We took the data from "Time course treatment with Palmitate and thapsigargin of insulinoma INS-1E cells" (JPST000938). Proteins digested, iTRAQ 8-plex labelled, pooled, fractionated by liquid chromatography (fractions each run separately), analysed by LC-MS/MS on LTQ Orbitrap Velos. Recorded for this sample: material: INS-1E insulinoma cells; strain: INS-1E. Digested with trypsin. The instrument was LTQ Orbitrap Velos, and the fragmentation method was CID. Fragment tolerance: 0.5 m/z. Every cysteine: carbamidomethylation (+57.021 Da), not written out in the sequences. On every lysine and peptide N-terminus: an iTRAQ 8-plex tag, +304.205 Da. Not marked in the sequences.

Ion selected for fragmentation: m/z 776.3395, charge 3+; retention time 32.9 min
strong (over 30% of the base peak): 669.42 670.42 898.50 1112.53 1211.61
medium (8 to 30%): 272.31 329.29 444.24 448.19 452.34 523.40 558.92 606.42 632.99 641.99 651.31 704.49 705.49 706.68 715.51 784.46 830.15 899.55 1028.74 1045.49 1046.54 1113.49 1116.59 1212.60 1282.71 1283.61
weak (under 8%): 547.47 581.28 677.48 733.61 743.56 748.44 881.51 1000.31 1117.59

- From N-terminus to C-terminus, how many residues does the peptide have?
  18 amino acid residues.

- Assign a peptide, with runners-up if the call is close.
  FEEDDGDVAM(+15.99)NDPQDGPR 0.99

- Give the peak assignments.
  272.31 y2+ | 329.29 y3+ | 444.24 y4+ | 669.42 y6+ | 784.46 y7+ | 898.50 y8+ | 1045.49 y9+ | 523.40 y9++ | 1116.59 y10+ | 558.92 y10++ | 452.34 b1+ | 581.28 b2+ | 1112.53 b7+ | 1211.61 b8+ | 606.42 b8++ | 1282.71 b9+ | 641.99 b9++ | 715.51 b10++ | 830.15 b12++ | 1000.31 b15++ | 1028.74 b16++ | 651.31 y6-H2O+ | 881.51 y8-NH3+ | 632.99 b9-H2O++ | 670.42 y6+ isotope | 899.55 y8+ isotope | 1046.54 y9+ isotope | 1113.49 b7+ isotope | 1117.59 y10+ isotope | 1212.60 b8+ isotope | 1283.61 b9+ isotope

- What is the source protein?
  Nuclear RNA export factor 1 (Nxf1, O88984, Rattus norvegicus), residues 51 to 68; the same sequence is also encoded elsewhere (other genes: 1).

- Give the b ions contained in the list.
  b1, b2, b7, b8, b9, b10, b12, b15 and b16.

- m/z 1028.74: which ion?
  It is b16++ at m/z 1028.74: the first 16 residues (FEEDDGDVAMNDPQDG), charge 2+.

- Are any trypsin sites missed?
  The peptide contains none.